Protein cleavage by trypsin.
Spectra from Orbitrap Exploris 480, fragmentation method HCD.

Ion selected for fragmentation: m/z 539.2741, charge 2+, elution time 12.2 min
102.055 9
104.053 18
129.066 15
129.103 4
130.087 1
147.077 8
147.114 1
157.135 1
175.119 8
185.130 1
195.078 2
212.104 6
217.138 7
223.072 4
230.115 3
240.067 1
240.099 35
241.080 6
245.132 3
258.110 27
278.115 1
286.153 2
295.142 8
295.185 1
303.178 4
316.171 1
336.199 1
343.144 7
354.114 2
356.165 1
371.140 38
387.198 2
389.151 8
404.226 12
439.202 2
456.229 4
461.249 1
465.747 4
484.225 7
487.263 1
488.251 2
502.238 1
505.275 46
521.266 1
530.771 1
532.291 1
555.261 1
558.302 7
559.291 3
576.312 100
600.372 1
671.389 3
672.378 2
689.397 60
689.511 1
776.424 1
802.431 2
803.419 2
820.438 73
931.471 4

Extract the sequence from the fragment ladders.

Precursor neutral mass is 1076.534 Da (m/z 539.2741, charge state 2+).

For the y series, read from the C-terminus and start from water plus a proton (19.018):
y1 175.119: +156.101 = R
y2 303.178: +128.059 = Q
y3 404.226: +101.048 = T
y4 505.275: +101.049 = T
y5 576.312: +71.037 = A
y6 689.397: +113.085 = L/I
y7 820.438: +131.041 = M
Step from the final y ion to the whole peptide (MH+): 257.10 = a gap that could be A + W, or E + Q

In the b series, reading runs from the N-terminus and begins at a proton (1.007):
b2 258.110: +257.103 = a gap that could be A + W, or E + Q
b3 389.151: +131.041 = M
b4 502.238: +113.087 = L/I

Putting the steps together: [gap 257.103]MLATTQR. This is not a full sequence. Mass does not tell L from I, so L stands for either.

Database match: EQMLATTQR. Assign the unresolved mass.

EQ weighs 257.101, for the gap of 257.103.
Peptide mass: 1076.528 Da (calculated).

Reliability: 99%
Peak labels:
y5	576.312
y7	820.438
y6	689.397
y4	505.275
b3-H2O	371.140
b2-H2O	240.099
b2	258.110
Imm-M	104.053
y3	404.226
a1	102.055
b3	389.151
y1	175.119
internal-ML-CO	217.138
y5-H2O	558.302
b4-H2O	484.225
b2-NH3	241.080
y8-H2O++	465.747
y8-NH3	931.471
y2	303.178
y6-H2O	671.389
internal-ML	245.132
y5-NH3	559.291
a2	230.115
y3-NH3	387.198
y7-H2O	802.431
y2-NH3	286.153
y4-NH3	488.251
internal-LA	185.130
b5-H2O	555.261
y4-H2O	487.263
y6-H2O++	336.199
b4	502.238
internal-MLA	316.171
internal-LA-CO	157.135